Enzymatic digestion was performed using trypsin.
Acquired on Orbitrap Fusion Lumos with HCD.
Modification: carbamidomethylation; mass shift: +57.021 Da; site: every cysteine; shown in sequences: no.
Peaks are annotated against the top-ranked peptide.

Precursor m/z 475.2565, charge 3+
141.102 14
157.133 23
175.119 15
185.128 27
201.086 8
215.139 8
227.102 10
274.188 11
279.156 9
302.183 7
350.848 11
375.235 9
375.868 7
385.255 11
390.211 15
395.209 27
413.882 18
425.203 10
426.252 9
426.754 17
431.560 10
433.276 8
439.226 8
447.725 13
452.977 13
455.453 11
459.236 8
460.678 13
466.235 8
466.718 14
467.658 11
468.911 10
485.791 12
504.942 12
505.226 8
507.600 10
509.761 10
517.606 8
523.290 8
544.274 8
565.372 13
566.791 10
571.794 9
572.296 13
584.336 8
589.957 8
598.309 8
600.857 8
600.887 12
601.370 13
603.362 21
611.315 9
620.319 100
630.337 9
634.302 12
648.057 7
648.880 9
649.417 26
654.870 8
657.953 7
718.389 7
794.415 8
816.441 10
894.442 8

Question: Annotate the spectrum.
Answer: {"175.12": "y1", "274.19": "y2", "603.36": "y4", "302.18": "y4²⁺", "718.39": "y5", "571.79": "y9²⁺", "620.32": "y10²⁺", "413.88": "y10³⁺", "185.13": "b2", "611.32": "y10-H2O²⁺", "566.79": "b10-H2O²⁺", "157.13": "a2", "425.20": "internal PPET", "544.27": "internal DSK(gg)V"}

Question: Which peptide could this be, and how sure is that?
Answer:
#1 IAPPETPDSK(gg)VR | 99%